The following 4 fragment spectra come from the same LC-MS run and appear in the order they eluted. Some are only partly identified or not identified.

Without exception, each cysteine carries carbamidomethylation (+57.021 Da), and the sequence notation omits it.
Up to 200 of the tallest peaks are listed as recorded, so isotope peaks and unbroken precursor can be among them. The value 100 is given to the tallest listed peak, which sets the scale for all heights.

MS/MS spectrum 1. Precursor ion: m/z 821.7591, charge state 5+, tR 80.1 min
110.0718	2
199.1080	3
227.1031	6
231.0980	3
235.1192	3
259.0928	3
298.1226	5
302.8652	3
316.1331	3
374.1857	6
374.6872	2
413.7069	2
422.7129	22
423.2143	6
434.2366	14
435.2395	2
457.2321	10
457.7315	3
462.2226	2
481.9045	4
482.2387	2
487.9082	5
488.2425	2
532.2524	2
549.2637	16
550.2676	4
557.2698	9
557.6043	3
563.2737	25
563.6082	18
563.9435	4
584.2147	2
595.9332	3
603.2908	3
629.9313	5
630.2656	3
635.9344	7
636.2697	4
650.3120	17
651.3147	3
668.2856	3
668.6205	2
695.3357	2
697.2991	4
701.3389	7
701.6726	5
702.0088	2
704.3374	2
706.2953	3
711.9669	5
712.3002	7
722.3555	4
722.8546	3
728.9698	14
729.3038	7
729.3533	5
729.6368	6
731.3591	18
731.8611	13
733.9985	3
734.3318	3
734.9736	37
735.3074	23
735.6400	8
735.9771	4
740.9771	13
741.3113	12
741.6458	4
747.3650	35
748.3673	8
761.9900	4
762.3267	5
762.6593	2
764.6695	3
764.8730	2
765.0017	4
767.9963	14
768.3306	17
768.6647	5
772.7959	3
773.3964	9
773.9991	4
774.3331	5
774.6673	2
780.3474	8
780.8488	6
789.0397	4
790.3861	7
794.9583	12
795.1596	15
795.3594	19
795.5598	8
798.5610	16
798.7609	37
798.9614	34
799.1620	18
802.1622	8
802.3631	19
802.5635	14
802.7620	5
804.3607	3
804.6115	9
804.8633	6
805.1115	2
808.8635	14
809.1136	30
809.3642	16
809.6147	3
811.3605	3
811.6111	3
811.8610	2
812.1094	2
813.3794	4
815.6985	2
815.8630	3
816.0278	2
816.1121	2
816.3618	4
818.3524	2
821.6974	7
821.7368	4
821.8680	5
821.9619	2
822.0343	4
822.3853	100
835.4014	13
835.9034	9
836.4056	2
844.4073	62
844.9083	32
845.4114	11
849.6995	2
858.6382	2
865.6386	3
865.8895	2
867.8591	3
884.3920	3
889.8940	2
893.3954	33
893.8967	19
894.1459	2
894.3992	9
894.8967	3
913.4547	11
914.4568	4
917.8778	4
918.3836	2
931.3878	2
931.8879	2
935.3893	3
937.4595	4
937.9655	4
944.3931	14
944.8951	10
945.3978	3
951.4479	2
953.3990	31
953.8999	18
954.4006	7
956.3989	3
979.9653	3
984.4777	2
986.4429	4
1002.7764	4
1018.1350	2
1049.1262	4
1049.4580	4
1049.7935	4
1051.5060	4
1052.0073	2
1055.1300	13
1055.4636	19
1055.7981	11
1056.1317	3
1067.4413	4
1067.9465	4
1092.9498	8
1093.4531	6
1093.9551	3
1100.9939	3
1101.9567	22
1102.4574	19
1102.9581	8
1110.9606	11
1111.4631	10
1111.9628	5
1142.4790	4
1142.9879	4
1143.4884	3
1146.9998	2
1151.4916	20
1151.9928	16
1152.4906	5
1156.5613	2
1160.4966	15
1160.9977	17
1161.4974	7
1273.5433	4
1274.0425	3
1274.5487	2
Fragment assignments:
mz,ion
434.2366,y4
549.2637,y5 +D
650.3120,y6 +T
747.3650,y7 +P
374.1857,y7++
422.7129,y8++ +P
780.3474,y15++
893.3954,y17++ +PE
595.9332,y17+++
986.4429,y19++ +SV
733.9985,y21+++ +PM
259.0928,b2 +EE
584.2147,b5 +MGH
697.2991,b6 +L
956.3989,b8 +MQ
917.8778,b16++
953.3990,b17++ +A
635.9344,b17+++
668.2856,b18+++ +P
1067.4413,b19++ +M
711.9669,b19+++
1110.9606,b20++ +S
740.9771,b20+++
1160.4966,b21++ +V
773.9991,b21+++
1273.5433,b23++ +PE
729.3533,y7-H2O
413.7069,y8-H2O++
984.4777,y10-H3PO4
1156.5613,y12-H3PO4
731.3591,y15-H3PO4++
884.3920,y17-H2O++
937.4595,y19-H3PO4++
1051.5060,y21-H3PO4++
944.3931,b17-H2O++
1101.9567,b20-H2O++
1151.4916,b21-H2O++
231.0980,a2
802.1622,precursor-H3PO4^5
818.3524,precursor-NH3^5
199.1080,int. PT
227.1031,int. PE
235.1192,int. PH
298.1226,int. PMS-H2O
316.1331,int. PMS
532.2524,int. PEPHA
603.2908,int. PEPHAA
110.0718,immonium H
374.6872,y7++ 13C
423.2143,y8++ 13C
435.2395,y4 13C
550.2676,y5 13C
636.2697,b17+++ 13C
651.3147,y6 13C
668.6205,b18+++ 13C
712.3002,b19+++ 13C
731.8611,y15-H3PO4++ 13C
734.3318,y21+++ 13C
741.3113,b20+++ 13C
741.6458,b20+++ 13C2
748.3673,y7 13C
774.3331,b21+++ 13C
774.6673,b21+++ 13C2
780.8488,y15++ 13C
802.3631,precursor-H3PO4^5 13C
802.5635,precursor-H3PO4^5 13C2
802.7620,precursor-H3PO4^5 13C3
893.8967,y17++ 13C
894.3992,y17++ 13C2
894.8967,y17++ 13C3
918.3836,b16++ 13C
937.9655,y19-H3PO4++ 13C
944.8951,b17-H2O++ 13C
945.3978,b17-H2O++ 13C2
953.8999,b17++ 13C
954.4006,b17++ 13C2
1052.0073,y21-H3PO4++ 13C
1067.9465,b19++ 13C
1102.4574,b20-H2O++ 13C
1102.9581,b20-H2O++ 13C2
1111.4631,b20++ 13C
1111.9628,b20++ 13C2
1151.9928,b21-H2O++ 13C
1152.4906,b21-H2O++ 13C2
1160.9977,b21++ 13C
1161.4974,b21++ 13C2
1274.0425,b23++ 13C
1274.5487,b23++ 13C2
Possible sequences:
#1 EEMGHLMQAEDTSHHTAPMSVPEPHAATAS[Phospho]PPTDGTTR | fairly confident, 85%
Chemical formula: C166H259N50O64PS3; Bond coverage: 16 of 37

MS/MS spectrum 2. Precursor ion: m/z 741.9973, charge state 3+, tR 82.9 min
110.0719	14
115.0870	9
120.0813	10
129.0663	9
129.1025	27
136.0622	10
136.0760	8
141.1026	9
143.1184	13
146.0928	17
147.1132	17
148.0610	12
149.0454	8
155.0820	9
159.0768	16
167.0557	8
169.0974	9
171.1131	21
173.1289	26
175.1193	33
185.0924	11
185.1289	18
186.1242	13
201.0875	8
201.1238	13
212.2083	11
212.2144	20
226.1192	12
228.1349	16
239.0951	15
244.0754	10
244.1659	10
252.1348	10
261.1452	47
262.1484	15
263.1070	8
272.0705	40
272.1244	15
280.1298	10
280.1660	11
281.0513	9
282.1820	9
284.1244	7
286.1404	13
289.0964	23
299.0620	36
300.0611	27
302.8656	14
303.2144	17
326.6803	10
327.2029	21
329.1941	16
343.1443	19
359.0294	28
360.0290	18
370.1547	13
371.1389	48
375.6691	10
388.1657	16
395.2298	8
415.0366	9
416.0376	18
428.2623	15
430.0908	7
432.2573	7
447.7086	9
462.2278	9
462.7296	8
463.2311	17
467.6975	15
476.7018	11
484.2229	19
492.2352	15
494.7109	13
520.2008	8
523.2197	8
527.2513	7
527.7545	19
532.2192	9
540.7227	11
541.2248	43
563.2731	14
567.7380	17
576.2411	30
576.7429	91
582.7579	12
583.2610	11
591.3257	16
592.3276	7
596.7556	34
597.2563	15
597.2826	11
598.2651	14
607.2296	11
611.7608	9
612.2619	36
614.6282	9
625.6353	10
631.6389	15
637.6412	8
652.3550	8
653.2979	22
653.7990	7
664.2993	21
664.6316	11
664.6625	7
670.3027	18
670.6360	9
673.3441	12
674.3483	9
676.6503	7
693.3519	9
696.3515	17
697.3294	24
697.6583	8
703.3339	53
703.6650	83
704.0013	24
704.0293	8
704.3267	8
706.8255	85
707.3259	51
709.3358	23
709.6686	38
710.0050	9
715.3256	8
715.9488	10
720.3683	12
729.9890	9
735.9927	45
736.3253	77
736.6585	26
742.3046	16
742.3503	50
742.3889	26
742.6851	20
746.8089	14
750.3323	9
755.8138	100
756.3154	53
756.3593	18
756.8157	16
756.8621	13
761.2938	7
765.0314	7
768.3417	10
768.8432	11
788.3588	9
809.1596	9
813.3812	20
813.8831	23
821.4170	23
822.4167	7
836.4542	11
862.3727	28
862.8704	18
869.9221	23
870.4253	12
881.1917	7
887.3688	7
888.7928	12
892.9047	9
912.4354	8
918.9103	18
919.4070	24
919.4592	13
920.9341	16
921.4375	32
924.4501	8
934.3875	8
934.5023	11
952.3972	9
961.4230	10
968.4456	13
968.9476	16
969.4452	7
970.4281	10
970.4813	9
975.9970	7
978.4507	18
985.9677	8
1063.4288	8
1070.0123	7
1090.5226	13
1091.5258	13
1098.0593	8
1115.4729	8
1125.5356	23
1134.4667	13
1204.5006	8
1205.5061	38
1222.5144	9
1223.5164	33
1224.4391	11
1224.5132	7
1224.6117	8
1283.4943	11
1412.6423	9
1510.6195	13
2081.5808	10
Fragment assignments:
mz,ion
175.1193,y1 +R
303.2144,y2 +K
432.2573,y3 +E
750.3323,y5 +HT[Phospho]
375.6691,y5++
607.2296,y9++
1510.6195,y12 +PSL
755.8138,y12++
862.3727,y14++ +NV
918.9103,y15++ +I
968.4456,y16++ +V
289.0964,b2 +QC
388.1657,b3 +V
652.3550,y5-H3PO4
326.6803,y5-H3PO4++
1115.4729,y9-H3PO4
1412.6423,y12-H3PO4
706.8255,y12-H3PO4++
746.8089,y12-H2O++
756.3593,y13-H3PO4++
813.3812,y14-H3PO4++
869.9221,y15-H3PO4++
919.4592,y16-H3PO4++
272.0705,b2-NH3
370.1547,b3-H2O
371.1389,b3-NH3
484.2229,b4-NH3
597.2826,b5-H2O
696.3515,b6-H2O
697.3294,b6-NH3
709.3358,precursor-H3PO4+++
735.9927,precursor-H2O+++
736.3253,precursor-NH3+++
327.2029,int. VIN
110.0719,immonium H
707.3259,y12-H3PO4++ 13C
709.6686,precursor-H3PO4+++ 13C
710.0050,precursor-H3PO4+++ 13C2
736.6585,precursor-NH3+++ 13C
756.3154,y12++ 13C
756.8157,y12++ 13C2
756.8621,y13-H3PO4++ 13C
813.8831,y14-H3PO4++ 13C
862.8704,y14++ 13C
870.4253,y15-H3PO4++ 13C
919.4070,y15++ 13C
968.9476,y16++ 13C
969.4452,y16++ 13C2
Possible sequences:
#1 QCVINVPSLCGMDHT[Phospho]EKR | fairly confident, 85%
Chemical formula: C87H147N28O32PS3; Bond coverage: 9 of 17

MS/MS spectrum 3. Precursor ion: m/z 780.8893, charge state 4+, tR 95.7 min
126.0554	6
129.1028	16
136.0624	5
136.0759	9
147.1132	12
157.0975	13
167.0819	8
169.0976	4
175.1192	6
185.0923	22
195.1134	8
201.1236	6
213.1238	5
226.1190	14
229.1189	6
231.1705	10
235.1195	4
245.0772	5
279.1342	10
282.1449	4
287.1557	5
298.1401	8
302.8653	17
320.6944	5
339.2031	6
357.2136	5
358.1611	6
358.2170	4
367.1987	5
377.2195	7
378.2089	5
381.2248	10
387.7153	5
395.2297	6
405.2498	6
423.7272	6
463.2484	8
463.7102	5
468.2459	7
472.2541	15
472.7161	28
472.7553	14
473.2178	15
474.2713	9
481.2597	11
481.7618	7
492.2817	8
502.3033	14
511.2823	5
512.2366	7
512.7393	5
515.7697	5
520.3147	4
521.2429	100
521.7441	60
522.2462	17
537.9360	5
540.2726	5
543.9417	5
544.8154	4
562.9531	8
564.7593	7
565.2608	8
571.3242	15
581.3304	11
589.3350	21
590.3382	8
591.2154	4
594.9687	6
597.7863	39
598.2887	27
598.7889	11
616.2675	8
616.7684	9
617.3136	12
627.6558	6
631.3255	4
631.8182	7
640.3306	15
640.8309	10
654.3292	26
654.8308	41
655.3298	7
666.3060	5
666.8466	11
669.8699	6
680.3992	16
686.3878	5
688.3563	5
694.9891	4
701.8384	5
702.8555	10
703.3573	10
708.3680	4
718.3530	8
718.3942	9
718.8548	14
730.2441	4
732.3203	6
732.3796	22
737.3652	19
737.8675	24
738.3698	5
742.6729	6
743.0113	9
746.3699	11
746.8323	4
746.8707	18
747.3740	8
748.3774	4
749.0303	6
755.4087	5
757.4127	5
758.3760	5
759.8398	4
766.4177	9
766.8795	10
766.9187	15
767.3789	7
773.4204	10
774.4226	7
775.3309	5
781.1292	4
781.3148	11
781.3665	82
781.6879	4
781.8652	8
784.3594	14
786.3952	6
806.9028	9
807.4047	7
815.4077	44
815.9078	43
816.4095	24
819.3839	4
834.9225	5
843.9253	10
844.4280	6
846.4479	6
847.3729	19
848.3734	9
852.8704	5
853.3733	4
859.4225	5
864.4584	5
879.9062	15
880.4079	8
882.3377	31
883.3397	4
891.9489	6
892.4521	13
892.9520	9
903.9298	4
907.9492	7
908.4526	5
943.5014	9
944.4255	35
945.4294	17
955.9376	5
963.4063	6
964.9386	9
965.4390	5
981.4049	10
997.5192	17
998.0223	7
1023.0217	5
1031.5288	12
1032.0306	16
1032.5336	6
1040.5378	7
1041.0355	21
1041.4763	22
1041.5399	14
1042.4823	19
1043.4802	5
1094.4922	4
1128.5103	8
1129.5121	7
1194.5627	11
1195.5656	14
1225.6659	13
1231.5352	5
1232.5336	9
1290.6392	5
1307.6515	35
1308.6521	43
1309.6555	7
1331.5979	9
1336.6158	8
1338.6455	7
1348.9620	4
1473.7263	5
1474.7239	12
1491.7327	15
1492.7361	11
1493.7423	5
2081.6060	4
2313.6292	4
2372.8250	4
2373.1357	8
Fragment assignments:
mz,ion
147.1132,y1 +K
381.2248,y3 +PH
847.3729,y7
944.4255,y8 +P
472.7161,y8++
1041.4763,y9 +P
521.2429,y9++
1128.5103,y10 +S
564.7593,y10++
1338.6455,y12 +PL
718.3530,y13++ +P
766.8795,y14++ +P
815.4077,y15++ +P
543.9417,y15+++
357.2136,b3 +VKE
708.3680,b6 +VHD
540.2726,b9++ +ELE
1194.5627,b10 +D
597.7863,b10++
1307.6515,b11 +L
654.3292,b11++
702.8555,b12++ +P
1491.7327,b13 +S
746.3699,b13++
891.9489,b16++ +PPP
594.9687,b16+++
1040.5378,b19++ +PLS
129.1028,y1-H2O
846.4479,y8-H3PO4
423.7272,y8-H3PO4++
463.7102,y8-H2O++
943.5014,y9-H3PO4
472.2541,y9-H3PO4++
512.2366,y9-H2O++
515.7697,y10-H3PO4++
766.4177,y15-H3PO4++
339.2031,b3-H2O
1473.7263,b13-H2O
737.3652,b13-H2O++
1031.5288,b19-H2O++
157.0975,int. PS-CO
167.0819,int. PS-H2O
185.0923,int. PS
195.1134,int. PP
201.1236,int. LS
229.1189,int. EV
235.1195,int. PH
245.0772,int. DE
282.1449,int. PSP
358.1611,int. DEL
395.2297,int. LPSP
405.2498,int. PPPL
492.2817,int. PPPLS
502.3033,int. PPPPL
589.3350,int. PPPPLS
472.7553,y9-H3PO4++ 13C
473.2178,y8++ 13C
512.7393,y9-H2O++ 13C
521.7441,y9++ 13C
522.2462,y9++ 13C2
565.2608,y10++ 13C
590.3382,int. PPPPLS 13C
598.2887,b10++ 13C
598.7889,b10++ 13C2
654.8308,b11++ 13C
655.3298,b11++ 13C2
703.3573,b12++ 13C
718.8548,y13++ 13C
737.8675,b13-H2O++ 13C
738.3698,b13-H2O++ 13C2
746.8707,b13++ 13C
747.3740,b13++ 13C2
766.9187,y15-H3PO4++ 13C
767.3789,y14++ 13C
815.9078,y15++ 13C
816.4095,y15++ 13C2
848.3734,y7 13C
892.4521,b16++ 13C
892.9520,b16++ 13C2
945.4294,y8 13C
1032.0306,b19-H2O++ 13C
1032.5336,b19-H2O++ 13C2
1042.4823,y9 13C
1043.4802,y9 13C2
1129.5121,y10 13C
1195.5656,b10 13C
1308.6521,b11 13C
1309.6555,b11 13C2
1492.7361,b13 13C
1493.7423,b13 13C2
Possible sequences:
#1 VKEVHDELEDLPSPPPPLSPPPTTS[Phospho]PHK | leaning, 75%
#2 VKEVHDELEDLPSPPPPLSPPPTT[Phospho]SPHK | doubtful, 5%
#3 VKEVHDELEDLPSPPPPLSPPPT[Phospho]TSPHK | doubtful, 5%

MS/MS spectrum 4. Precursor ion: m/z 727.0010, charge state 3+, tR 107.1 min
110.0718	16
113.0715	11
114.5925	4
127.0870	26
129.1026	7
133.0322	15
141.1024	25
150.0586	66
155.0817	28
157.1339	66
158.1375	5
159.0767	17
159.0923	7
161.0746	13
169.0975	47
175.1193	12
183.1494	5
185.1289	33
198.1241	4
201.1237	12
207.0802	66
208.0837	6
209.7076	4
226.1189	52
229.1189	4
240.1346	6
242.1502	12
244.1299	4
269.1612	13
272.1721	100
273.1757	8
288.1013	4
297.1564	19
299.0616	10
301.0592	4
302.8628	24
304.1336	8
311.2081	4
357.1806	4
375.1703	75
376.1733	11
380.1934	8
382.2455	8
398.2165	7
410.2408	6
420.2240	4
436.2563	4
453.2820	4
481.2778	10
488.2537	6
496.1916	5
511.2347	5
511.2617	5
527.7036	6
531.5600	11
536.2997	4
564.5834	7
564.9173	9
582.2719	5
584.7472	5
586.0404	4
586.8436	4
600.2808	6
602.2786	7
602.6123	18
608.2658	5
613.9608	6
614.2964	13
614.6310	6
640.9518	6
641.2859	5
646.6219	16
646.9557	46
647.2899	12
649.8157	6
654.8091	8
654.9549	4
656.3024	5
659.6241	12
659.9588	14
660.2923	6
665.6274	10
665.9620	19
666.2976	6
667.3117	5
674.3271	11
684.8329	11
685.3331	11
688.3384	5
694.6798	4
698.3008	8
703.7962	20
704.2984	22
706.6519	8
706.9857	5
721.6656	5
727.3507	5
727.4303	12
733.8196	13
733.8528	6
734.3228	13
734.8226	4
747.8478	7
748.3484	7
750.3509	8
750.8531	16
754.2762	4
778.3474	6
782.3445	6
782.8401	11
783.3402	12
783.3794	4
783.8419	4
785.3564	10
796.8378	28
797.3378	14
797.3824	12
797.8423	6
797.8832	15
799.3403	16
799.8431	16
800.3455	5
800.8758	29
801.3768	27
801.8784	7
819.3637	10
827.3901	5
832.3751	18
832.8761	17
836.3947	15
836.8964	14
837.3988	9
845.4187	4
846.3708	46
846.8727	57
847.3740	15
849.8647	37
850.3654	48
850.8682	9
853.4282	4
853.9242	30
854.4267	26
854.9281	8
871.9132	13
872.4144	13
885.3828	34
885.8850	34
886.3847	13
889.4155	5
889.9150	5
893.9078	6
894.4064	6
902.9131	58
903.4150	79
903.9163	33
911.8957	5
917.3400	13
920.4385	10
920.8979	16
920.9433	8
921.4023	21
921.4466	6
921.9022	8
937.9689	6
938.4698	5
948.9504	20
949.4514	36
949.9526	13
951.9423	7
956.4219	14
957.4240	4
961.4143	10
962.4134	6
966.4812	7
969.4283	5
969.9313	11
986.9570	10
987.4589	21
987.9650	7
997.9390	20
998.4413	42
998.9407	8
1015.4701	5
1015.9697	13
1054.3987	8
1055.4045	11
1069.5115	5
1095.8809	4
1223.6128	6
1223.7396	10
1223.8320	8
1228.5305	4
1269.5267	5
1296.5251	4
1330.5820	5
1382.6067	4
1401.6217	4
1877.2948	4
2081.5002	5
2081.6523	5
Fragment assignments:
mz,ion
175.1193,y1 +R
272.1721,y2 +P
496.1916,y4 +GS[Phospho]
754.2762,y6 +EE
917.3400,y7 +Y
1054.3987,y8 +H
527.7036,y8++
1296.5251,y10 +EL
698.3008,y11++ +V
733.8196,y12++ +A
799.3403,y13++ +M
849.8647,y14++ +T
885.3828,y15++ +A
920.8979,y16++ +A
969.4283,y17++ +P
646.6219,y17+++
997.9390,y18++ +G
665.6274,y18+++
185.1289,b2 +AL
242.1502,b3 +G
410.2408,b5 +PA
481.2778,b6 +A
398.2165,y4-H3PO4
656.3024,y6-H3PO4
819.3637,y7-H3PO4
956.4219,y8-H3PO4
1069.5115,y9-H3PO4
684.8329,y12-H3PO4++
750.3509,y13-H3PO4++
800.8758,y14-H3PO4++
836.3947,y15-H3PO4++
871.9132,y16-H3PO4++
911.8957,y16-H2O++
920.4385,y17-H3PO4++
948.9504,y18-H3PO4++
157.1339,a2
382.2455,a5
453.2820,a6
226.1189,int. GPA
240.1346,int. PAA
244.1299,int. AAT
297.1564,int. GPAA
304.1336,int. ATM
375.1703,int. AATM
380.1934,int. ELH
110.0718,immonium H
158.1375,a2 13C
273.1757,y2 13C
376.1733,int. AATM 13C
665.9620,y18+++ 13C
666.2976,y18+++ 13C2
685.3331,y12-H3PO4++ 13C
734.3228,y12++ 13C
734.8226,y12++ 13C2
799.8431,y13++ 13C
800.3455,y13++ 13C2
801.3768,y14-H3PO4++ 13C
801.8784,y14-H3PO4++ 13C2
836.8964,y15-H3PO4++ 13C
837.3988,y15-H3PO4++ 13C2
850.3654,y14++ 13C
850.8682,y14++ 13C2
872.4144,y16-H3PO4++ 13C
885.8850,y15++ 13C
886.3847,y15++ 13C2
920.9433,y17-H3PO4++ 13C
921.4023,y16++ 13C
921.4466,y17-H3PO4++ 13C2
921.9022,y16++ 13C2
949.4514,y18-H3PO4++ 13C
949.9526,y18-H3PO4++ 13C2
957.4240,y8-H3PO4 13C
969.9313,y17++ 13C
998.4413,y18++ 13C
998.9407,y18++ 13C2
Possible sequences:
#1 ALGPAATMAVELHYEEGS[Phospho]PR | confident, 99%
Chemical formula: C91H144N25O33PS; Bond coverage: 15 of 19

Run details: The biological source of the sample is Homo sapiens. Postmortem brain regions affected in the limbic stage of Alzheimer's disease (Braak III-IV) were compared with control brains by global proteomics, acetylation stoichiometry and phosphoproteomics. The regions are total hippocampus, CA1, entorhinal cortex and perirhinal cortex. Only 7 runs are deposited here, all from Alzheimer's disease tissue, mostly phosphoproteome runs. Conditions of this sample: material: brain tissue, entorhinal cortex; clinical group: Alzheimer's disease (Braak stage III-IV); extract: Fe(III)-IMAC phosphopeptide enrichment. Proteins were cut into peptides with trypsin. Instrument and fragmentation method: Q Exactive HF, HCD.